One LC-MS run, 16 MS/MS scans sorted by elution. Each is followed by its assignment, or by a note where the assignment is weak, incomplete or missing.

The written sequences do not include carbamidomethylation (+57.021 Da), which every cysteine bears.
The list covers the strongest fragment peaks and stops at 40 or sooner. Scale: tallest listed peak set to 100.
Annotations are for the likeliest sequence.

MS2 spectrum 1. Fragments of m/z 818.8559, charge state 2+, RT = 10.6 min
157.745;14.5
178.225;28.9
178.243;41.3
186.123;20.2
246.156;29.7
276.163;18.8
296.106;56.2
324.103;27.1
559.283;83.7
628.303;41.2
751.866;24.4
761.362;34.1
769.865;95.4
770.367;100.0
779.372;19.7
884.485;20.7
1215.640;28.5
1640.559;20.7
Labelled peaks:
m/z 246.16: y(2) +AR
m/z 559.28: y(5) +PSE
m/z 324.10: b(2) +CY
m/z 628.30: y(6)-98
m/z 884.49: y(8)-98
m/z 1215.64: y(11)-98
m/z 296.11: a(2)
m/z 769.87: prec-98^2
m/z 770.37: prec-98^2 iso1
Possible identities:
1. CYTTEKKS[Phospho]PSEAR (prob. 90%)
Precursor error: +0.5 ppm
Intensity explained: 68%
Backbone bonds with an ion: 3 of 12

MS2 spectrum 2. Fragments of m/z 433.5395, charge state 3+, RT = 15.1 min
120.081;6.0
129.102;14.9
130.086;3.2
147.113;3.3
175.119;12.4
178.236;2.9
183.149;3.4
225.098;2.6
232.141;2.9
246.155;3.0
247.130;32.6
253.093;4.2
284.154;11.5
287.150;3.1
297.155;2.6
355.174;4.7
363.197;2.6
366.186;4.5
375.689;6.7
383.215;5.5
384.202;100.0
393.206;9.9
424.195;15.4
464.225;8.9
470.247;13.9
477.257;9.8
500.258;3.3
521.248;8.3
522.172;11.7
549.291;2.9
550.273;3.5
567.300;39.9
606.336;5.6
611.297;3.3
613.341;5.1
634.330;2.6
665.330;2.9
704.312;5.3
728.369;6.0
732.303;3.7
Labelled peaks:
m/z 175.12: y(1) +R
m/z 246.16: y(2) +A
m/z 383.22: y(3) +H
m/z 470.25: y(4) +S
m/z 567.30: y(5) +P
m/z 284.15: y(5)^2
m/z 355.17: b(3) +[Gln->pyro-Glu]-QSR
m/z 522.17: b(4) +S[Phospho]
m/z 732.30: b(6) +PL
m/z 366.19: y(3)-17
m/z 549.29: y(5)-18
m/z 550.27: y(5)-17
m/z 424.20: b(4)-98
m/z 521.25: b(5)-98
m/z 634.33: b(6)-98
m/z 704.31: a(6)
Possible identities:
1. [Gln->pyro-Glu]-QSRS[Phospho]PLPSHAR (prob. 98%)
Precursor error: +2.9 ppm
Intensity explained: 38%
Backbone bonds with an ion: 7 of 10

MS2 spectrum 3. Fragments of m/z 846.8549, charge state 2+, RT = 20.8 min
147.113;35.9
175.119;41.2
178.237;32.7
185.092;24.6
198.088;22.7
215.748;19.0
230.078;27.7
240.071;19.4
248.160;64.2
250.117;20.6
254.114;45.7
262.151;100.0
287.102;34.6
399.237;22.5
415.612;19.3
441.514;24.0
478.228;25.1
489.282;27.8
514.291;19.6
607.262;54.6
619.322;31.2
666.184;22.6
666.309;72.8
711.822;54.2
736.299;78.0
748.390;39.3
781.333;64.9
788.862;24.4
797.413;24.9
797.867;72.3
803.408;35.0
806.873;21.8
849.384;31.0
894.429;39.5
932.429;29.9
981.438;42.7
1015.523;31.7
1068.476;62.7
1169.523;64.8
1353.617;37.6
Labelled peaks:
m/z 175.12: y(1) +R
m/z 262.15: y(2) +S
m/z 478.23: y(4) +TD
m/z 666.31: y(6) +ST
m/z 781.33: y(7) +D
m/z 894.43: y(8) +I
m/z 981.44: y(9) +S
m/z 1068.48: y(10) +S
m/z 1169.52: y(11) +T
m/z 1353.62: y(13) +PS
m/z 711.82: y(14)-98^2
m/z 797.87: prec-98^2
m/z 185.09: internal PS
Possible identities:
1. TAS[Phospho]PSTSSIDSTTDSR (prob. 95%)
Precursor error: +3.9 ppm
Intensity explained: 45%
Backbone bonds with an ion: 10 of 15

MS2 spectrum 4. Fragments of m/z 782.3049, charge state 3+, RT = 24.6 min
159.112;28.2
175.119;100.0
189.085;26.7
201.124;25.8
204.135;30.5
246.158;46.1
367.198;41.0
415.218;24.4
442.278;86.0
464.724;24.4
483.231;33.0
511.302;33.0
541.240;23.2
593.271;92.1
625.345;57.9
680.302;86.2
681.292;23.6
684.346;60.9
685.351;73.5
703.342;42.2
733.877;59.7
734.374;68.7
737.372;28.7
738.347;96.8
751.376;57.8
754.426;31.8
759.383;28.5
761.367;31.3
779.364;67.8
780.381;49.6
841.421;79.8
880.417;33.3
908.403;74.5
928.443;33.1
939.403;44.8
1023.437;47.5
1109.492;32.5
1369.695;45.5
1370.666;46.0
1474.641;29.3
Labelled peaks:
m/z 175.12: y(1) +R
m/z 246.16: y(2) +A
m/z 442.28: y(4) +PV
m/z 939.40: y(8)
m/z 593.27: b(5)
m/z 680.30: b(6) +S
m/z 779.36: b(7) +V
m/z 908.40: b(8) +E
m/z 1023.44: b(9) +D
m/z 511.30: y(5)-98
m/z 625.35: y(6)-98
m/z 841.42: y(8)-98
m/z 761.37: b(7)-18
m/z 751.38: a(7)
m/z 880.42: a(8)
Possible identities:
1. RASYDSVEDS[Phospho]SESENS[Phospho]PVAR (prob. 50%)
2. RASYDSVEDSS[Phospho]ESENS[Phospho]PVAR (prob. 45%)
The fragments leave the site open.

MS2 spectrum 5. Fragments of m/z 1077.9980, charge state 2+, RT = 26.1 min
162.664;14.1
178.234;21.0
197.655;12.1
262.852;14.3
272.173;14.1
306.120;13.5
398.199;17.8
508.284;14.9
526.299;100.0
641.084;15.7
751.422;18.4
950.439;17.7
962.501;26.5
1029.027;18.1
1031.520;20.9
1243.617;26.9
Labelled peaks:
m/z 526.30: y(5)
m/z 751.42: y(7) +PQ
m/z 962.50: y(10) +PGG
m/z 1031.52: y(11)-98
m/z 1243.62: y(13)-98
Possible identities:
1. SLAASGAQQPDS[Phospho]PGGPQPPGQK (prob. 60%)

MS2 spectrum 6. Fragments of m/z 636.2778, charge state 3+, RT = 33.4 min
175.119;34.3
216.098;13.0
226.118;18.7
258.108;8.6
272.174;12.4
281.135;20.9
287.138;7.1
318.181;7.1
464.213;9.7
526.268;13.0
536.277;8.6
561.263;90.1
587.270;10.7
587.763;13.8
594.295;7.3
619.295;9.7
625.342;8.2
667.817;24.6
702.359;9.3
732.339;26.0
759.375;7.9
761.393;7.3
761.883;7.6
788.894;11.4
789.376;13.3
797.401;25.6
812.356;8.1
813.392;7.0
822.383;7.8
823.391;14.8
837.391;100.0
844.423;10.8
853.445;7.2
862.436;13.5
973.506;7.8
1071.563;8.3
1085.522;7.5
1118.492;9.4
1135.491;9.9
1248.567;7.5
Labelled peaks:
m/z 175.12: y(1) +R
m/z 464.21: y(4) +SSD
m/z 561.26: y(5) +P
m/z 281.14: y(5)^2
m/z 667.82: y(13)^2
m/z 732.34: y(14)^2 +E
m/z 844.42: y(8)-18
m/z 823.39: y(16)-98^2
m/z 1135.49: b(11)-98
Possible identities:
1. YS[Phospho]LEGGRSDSTIPSSDR (prob. 99%)
Precursor error: +0.5 ppm
Intensity explained: 37%
Backbone bonds with an ion: 5 of 16

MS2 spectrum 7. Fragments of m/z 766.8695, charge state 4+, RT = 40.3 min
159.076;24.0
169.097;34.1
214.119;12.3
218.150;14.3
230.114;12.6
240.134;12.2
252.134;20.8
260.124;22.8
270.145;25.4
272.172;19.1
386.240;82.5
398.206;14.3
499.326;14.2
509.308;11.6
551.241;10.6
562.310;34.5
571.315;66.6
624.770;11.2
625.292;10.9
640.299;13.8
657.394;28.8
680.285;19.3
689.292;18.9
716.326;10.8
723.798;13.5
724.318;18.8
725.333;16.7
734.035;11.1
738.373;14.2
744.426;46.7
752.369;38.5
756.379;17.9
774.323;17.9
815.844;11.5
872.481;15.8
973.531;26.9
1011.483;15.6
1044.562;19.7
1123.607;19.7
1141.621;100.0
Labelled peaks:
m/z 218.15: y(2) +AK
m/z 386.24: y(4) +PA
m/z 499.33: y(5) +L
m/z 657.39: y(7) +SA
m/z 744.43: y(8) +S
m/z 872.48: y(9) +Q
m/z 973.53: y(10) +T
m/z 1044.56: y(11) +A
m/z 1141.62: y(12) +P
m/z 571.32: y(12)^2
m/z 159.08: b(2) +SA
m/z 260.12: b(3) +T
m/z 1123.61: y(12)-18
m/z 562.31: y(12)-18^2
m/z 1011.48: b(11)-98
m/z 169.10: internal PA
m/z 230.11: internal TQ
m/z 240.13: internal PAA
m/z 252.13: internal ATP-18
m/z 270.15: internal ATP
m/z 398.21: internal PATQ
Possible identities:
1. SATPATDGRAT[Phospho]PATEESTVPATQSSALPAAK (prob. 60%)
2. SATPAT[Phospho]DGRATPATEESTVPATQSSALPAAK (prob. 15%)
3. SATPATDGRATPATEES[Phospho]TVPATQSSALPAAK (prob. 5%)
The fragments leave the site open.

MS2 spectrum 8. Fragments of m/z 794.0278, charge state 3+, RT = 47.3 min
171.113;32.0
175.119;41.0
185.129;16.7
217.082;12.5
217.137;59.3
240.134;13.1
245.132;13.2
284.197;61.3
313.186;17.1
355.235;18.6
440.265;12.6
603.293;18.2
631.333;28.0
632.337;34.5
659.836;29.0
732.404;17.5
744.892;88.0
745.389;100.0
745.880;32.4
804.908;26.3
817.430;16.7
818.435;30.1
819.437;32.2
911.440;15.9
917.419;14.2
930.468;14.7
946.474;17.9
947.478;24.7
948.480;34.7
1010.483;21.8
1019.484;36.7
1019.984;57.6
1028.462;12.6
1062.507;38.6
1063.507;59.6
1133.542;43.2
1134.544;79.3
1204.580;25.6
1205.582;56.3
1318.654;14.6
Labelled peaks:
m/z 175.12: y(1) +R
m/z 440.27: y(4) +PAP
m/z 804.91: y(14)^2
m/z 245.13: b(2) +MI
m/z 911.44: y(8)-17
m/z 1019.48: y(19)-98^2
m/z 217.14: a(2)
m/z 1019.98: y(19)-98^2 iso1
Possible identities:
1. MISEGSS[Phospho]PIRCPGQCLSPAPR (prob. 25%)
2. MISEGSSPIRCPGQCLS[Phospho]PAPR (prob. 15%)
3. MISEGS[Phospho]SPIRCPGQCLSPAPR (prob. 5%)
4. MIS[Phospho]EGSSPIRCPGQCLSPAPR (prob. 5%)
The fragments leave the site open.

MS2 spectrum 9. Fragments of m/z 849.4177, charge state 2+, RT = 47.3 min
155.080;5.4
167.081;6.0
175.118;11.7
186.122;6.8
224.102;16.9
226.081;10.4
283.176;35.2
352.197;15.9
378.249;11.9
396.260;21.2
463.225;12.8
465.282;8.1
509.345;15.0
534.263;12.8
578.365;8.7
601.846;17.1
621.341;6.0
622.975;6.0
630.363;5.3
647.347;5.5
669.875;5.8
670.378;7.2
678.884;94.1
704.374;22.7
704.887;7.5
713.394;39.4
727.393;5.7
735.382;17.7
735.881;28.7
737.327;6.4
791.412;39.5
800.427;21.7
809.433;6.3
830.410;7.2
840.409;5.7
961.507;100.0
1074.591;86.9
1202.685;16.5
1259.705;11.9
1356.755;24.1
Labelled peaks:
m/z 175.12: y(1) +R
m/z 463.23: y(5)
m/z 534.26: y(6) +A
m/z 647.35: y(7) +L
m/z 704.37: y(8) +G
m/z 961.51: y(11) +LGS
m/z 1074.59: y(12) +L
m/z 1202.69: y(13) +K
m/z 601.85: y(13)^2
m/z 1259.71: y(14) +G
m/z 630.36: y(14)^2
m/z 1356.76: y(15) +P
m/z 678.88: y(15)^2
m/z 737.33: b(7)
m/z 830.41: y(10)-18
m/z 669.88: y(15)-18^2
m/z 670.38: y(15)-17^2
m/z 713.39: y(16)-98^2
m/z 800.43: prec-98^2
m/z 840.41: prec-18^2
m/z 155.08: internal PG
m/z 186.12: internal GK
m/z 283.18: internal PGK
m/z 396.26: internal PGKL
m/z 509.35: internal PGKLL
Possible identities:
1. SSS[Phospho]PGKLLGSGLAGGSSR (prob. 90%)
2. S[Phospho]SSPGKLLGSGLAGGSSR (prob. 5%)
The fragments leave the site open.
Precursor error: +3.7 ppm
Intensity explained: 75%
Backbone bonds with an ion: 10 of 17

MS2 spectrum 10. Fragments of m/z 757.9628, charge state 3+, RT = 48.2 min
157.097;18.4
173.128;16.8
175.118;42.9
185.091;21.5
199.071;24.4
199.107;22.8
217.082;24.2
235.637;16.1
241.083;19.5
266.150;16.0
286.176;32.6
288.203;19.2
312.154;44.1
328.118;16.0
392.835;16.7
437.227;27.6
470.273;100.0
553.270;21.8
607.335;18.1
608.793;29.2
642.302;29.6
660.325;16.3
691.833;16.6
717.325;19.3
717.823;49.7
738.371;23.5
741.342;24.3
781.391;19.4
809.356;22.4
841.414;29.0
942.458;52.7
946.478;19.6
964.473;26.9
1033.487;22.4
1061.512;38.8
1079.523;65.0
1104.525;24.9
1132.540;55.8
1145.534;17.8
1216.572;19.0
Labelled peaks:
m/z 175.12: y(1) +R
m/z 470.27: y(4) +PPT
m/z 235.64: y(4)^2
m/z 607.34: y(5) +H
m/z 738.37: y(6) +M
m/z 964.47: y(8) +PE
m/z 217.08: b(2) +ES
m/z 1033.49: y(9)-98
m/z 1104.53: y(10)-98
m/z 199.07: b(2)-18
m/z 312.15: b(3)-18
Possible identities:
1. ESLEPS[Phospho]SMEAS[Phospho]PEMHPPTR (prob. 50%)
2. ESLEPSS[Phospho]MEAS[Phospho]PEMHPPTR (prob. 30%)
3. ES[Phospho]LEPSSMEAS[Phospho]PEMHPPTR (prob. 5%)
The fragments leave the site open.

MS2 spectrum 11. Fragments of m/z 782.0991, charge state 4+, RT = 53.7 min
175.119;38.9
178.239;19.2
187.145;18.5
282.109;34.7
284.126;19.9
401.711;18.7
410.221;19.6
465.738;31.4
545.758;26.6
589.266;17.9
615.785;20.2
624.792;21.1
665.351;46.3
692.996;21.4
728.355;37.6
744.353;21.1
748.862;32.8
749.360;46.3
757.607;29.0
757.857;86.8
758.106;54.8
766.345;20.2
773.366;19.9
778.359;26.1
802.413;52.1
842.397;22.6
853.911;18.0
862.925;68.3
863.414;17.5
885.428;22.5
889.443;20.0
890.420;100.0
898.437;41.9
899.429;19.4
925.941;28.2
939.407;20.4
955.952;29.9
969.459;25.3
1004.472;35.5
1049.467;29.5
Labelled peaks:
m/z 175.12: y(1) +R
m/z 939.41: y(16)^2
m/z 665.35: b(5)
m/z 802.41: b(6) +H
m/z 401.71: b(6)^2
m/z 465.74: b(7)^2 +Q
m/z 545.76: b(8)^2 +C
m/z 589.27: b(9)^2 +S
m/z 624.79: b(10)^2 +A
m/z 766.35: b(13)^2 +PAD
m/z 748.86: y(13)-98^2
m/z 890.42: y(16)-98^2
m/z 925.94: y(17)-98^2
m/z 969.46: y(18)-98^2
m/z 1049.47: y(19)-98^2
m/z 615.79: b(10)-18^2
m/z 842.40: b(15)-18^2
m/z 757.61: prec-98^4
m/z 284.13: internal PAD
m/z 749.36: y(13)-98^2 iso1
m/z 757.86: prec-98^4 iso1
m/z 758.11: prec-98^4 iso2
Possible identities:
1. RPWPQHQCSAPADLGYEGRVDS[Phospho]FTDR (prob. 75%)
2. RPWPQHQCSAPADLGYEGRVDSFT[Phospho]DR (prob. 15%)
The fragments leave the site open.

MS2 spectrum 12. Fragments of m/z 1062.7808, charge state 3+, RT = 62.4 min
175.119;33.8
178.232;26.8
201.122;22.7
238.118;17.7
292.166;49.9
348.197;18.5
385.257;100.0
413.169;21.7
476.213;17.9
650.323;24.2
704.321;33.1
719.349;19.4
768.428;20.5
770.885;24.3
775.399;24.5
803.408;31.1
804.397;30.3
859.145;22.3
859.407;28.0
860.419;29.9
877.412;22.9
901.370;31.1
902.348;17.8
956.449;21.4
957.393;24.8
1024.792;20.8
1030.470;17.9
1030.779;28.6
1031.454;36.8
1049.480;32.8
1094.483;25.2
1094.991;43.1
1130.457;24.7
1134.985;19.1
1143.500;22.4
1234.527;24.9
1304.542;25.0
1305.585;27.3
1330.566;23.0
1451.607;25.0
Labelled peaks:
m/z 175.12: y(1) +R
m/z 385.26: y(3) +PL
m/z 957.39: y(8)
m/z 1143.50: y(22)^2
m/z 292.17: b(2) +KY
m/z 901.37: b(7)
m/z 859.41: y(8)-98
m/z 1031.45: y(10)-98
m/z 1304.54: y(13)-98
m/z 1451.61: y(14)-98
m/z 1094.48: y(22)-98^2
m/z 1134.99: y(22)-17^2
m/z 476.21: b(4)-98
m/z 704.32: b(6)-98
m/z 803.41: b(7)-98
m/z 201.12: internal VT
m/z 1094.99: y(22)-98^2 iso1
Possible identities:
1. KYS[Phospho]DVEVPASVTGHSFASDGDSGTCS[Phospho]PLR (prob. 75%)
2. KYS[Phospho]DVEVPASVTGHSFASDGDS[Phospho]GTCSPLR (prob. 5%)
3. KYS[Phospho]DVEVPASVTGHSFASDGDSGT[Phospho]CSPLR (prob. 5%)
The fragments leave the site open.

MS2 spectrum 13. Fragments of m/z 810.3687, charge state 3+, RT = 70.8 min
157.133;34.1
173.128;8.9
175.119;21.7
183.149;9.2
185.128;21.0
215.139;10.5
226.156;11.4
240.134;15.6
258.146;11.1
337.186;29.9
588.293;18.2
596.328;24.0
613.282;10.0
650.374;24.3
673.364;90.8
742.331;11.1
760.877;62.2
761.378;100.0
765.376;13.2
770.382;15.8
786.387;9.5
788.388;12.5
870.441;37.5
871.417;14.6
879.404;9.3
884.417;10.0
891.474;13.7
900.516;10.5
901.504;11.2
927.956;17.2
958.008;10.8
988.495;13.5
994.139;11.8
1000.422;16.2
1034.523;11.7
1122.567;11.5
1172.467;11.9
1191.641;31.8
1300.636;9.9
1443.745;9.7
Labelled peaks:
m/z 175.12: y(1) +R
m/z 673.36: y(6)
m/z 337.19: y(6)^2
m/z 788.39: y(7) +D
m/z 988.50: y(9) +SL
m/z 1300.64: y(12) +PSQ
m/z 185.13: b(2) +AL
m/z 770.38: y(7)-18
m/z 157.13: a(2)
Possible identities:
1. ALFTLEDGDS[Phospho]PSQSLDPGESKR (prob. 65%)
2. ALFT[Phospho]LEDGDSPSQSLDPGESKR (prob. 20%)
The fragments leave the site open.

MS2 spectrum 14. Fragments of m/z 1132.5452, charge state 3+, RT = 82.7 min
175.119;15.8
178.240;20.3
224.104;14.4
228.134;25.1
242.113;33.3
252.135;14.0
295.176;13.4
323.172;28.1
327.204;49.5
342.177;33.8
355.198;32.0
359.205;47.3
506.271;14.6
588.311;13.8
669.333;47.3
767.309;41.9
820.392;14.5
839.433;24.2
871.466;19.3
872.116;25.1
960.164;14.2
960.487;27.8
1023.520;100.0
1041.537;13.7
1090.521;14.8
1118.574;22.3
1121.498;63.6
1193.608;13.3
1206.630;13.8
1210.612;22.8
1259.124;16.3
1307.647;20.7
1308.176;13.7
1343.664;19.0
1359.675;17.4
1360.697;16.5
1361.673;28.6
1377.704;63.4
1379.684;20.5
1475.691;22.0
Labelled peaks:
m/z 175.12: y(1) +R
m/z 359.21: y(3) +PS
m/z 767.31: y(7)
m/z 1121.50: y(11)
m/z 1475.69: y(15)
m/z 228.13: b(2) +LN
m/z 342.18: b(3) +N
m/z 669.33: y(7)-98
m/z 839.43: y(9)-98
m/z 1023.52: y(11)-98
m/z 1377.70: y(15)-98
m/z 871.47: y(19)-98^2
m/z 1090.52: y(23)-18^2
m/z 1361.67: b(14)-98
m/z 224.10: internal PSG-18
m/z 242.11: internal PSG
m/z 252.14: internal PPG
m/z 355.20: internal GLPS
m/z 506.27: internal PASHL
Possible identities:
1. LNNLS[Phospho]PASHLASSSPPPGLPSGLPSGLPSGS[Phospho]PSR (prob. 40%)
2. LNNLSPASHLASSS[Phospho]PPPGLPSGLPSGLPSGS[Phospho]PSR (prob. 15%)
3. LNNLS[Phospho]PASHLASSSPPPGLPSGLPSGLPS[Phospho]GSPSR (prob. 5%)
4. LNNLSPASHLASS[Phospho]SPPPGLPSGLPSGLPSGS[Phospho]PSR (prob. 5%)
The fragments leave the site open.

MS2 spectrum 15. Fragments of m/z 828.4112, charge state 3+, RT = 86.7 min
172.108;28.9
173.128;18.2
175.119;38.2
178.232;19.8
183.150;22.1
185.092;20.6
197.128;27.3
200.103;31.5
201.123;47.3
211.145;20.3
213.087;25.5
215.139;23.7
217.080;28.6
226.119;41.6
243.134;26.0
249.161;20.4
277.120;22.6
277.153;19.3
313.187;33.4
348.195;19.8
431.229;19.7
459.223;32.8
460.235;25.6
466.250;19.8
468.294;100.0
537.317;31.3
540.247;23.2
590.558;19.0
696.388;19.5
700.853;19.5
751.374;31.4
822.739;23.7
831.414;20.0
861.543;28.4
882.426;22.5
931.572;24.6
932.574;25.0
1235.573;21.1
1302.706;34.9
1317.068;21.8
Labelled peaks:
m/z 175.12: y(1) +R
m/z 468.29: y(4) +PPV
m/z 700.85: y(12)^2
m/z 751.37: y(13)^2 +T
m/z 882.43: y(15)^2 +FD
m/z 200.10: b(2) +QA
m/z 313.19: b(3) +L
m/z 537.32: y(5)-98
m/z 1302.71: y(12)-98
m/z 459.22: b(4)-17
m/z 172.11: a(2)
m/z 822.74: prec-17^3
m/z 185.09: internal SP
m/z 197.13: internal PV
m/z 217.08: internal DT
m/z 226.12: internal PQ
m/z 249.16: internal LY-28
m/z 277.15: internal LY
m/z 348.20: internal ALY
Possible identities:
1. QALYLMFDTPQESPVKS[Phospho]PPVR (prob. 90%)
Precursor error: +6.0 ppm
Intensity explained: 55%
Backbone bonds with an ion: 7 of 20

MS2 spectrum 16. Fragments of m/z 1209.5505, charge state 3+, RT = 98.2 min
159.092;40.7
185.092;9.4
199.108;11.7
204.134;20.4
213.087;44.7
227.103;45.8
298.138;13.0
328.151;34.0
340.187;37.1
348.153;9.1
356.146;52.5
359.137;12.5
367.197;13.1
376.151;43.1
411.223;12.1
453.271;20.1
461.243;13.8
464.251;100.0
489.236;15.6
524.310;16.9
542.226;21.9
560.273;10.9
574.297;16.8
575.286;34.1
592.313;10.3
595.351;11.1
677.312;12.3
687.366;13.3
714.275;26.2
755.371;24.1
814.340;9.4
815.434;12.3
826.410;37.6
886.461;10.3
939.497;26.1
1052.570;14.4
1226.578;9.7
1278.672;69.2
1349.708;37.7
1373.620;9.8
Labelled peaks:
m/z 542.23: y(4)
m/z 348.15: b(3) +YSP
m/z 939.50: b(8)
m/z 1052.57: b(9) +L
m/z 1278.67: b(11) +PE
m/z 1349.71: b(12) +A
Possible identities:
1. YSPLHNVKLPEADDIQYPS[Phospho]MLLLT[Phospho]ADHDDR (prob. 30%)
2. YSPLHNVKLPEADDIQY[Phospho]PSMLLLT[Phospho]ADHDDR (prob. 20%)
3. YSPLHNVKLPEADDIQY[Phospho]PS[Phospho]MLLLTADHDDR (prob. 10%)
The fragments leave the site open.

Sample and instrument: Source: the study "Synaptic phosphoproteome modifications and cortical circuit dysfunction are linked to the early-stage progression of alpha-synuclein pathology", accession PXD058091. The origin of the sample is Mus musculus. Sample details: strain: C57; material: sensorimotor cortex homogenate; treatment: monomeric alpha-synuclein (control); time: 3 months post-injection; extract: phosphopeptide enrichment (PolyMAC). The digesting enzyme was trypsin. How were the spectra acquired? On Orbitrap Fusion Lumos, using HCD.